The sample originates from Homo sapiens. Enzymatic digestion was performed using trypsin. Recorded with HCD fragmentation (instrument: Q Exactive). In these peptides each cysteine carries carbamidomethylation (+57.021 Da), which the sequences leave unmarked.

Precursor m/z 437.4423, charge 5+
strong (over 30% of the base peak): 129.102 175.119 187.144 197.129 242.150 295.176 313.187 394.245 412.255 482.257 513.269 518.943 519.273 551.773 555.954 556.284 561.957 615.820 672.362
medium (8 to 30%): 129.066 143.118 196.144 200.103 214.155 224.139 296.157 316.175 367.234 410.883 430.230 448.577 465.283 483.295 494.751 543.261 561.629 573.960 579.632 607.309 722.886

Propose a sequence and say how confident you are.
QLAVAQQTLKNELDRYHR 99%

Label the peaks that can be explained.
175.119 (y1+) | 200.103 (internal-AQ) | 214.155 (a2+) | 224.139 (b2-H2O+) | 242.150 (b2+) | 295.176 (b3-H2O+) | 296.157 (b3-NH3+) | 313.187 (b3+) | 316.175 (y4++) | 394.245 (b4-H2O+) | 410.883 (y9+++) | 412.255 (b4+) | 430.230 (y6++) | 448.577 (y10+++) | 465.283 (b5-H2O+) | 482.257 (y11+++) | 483.295 (b5+) | 494.751 (y7++) | 543.261 (y8-NH3++) | 551.773 (y8++) | 607.309 (y9-NH3++) | 615.820 (y9++) | 672.362 (y10++) | 722.886 (y11++)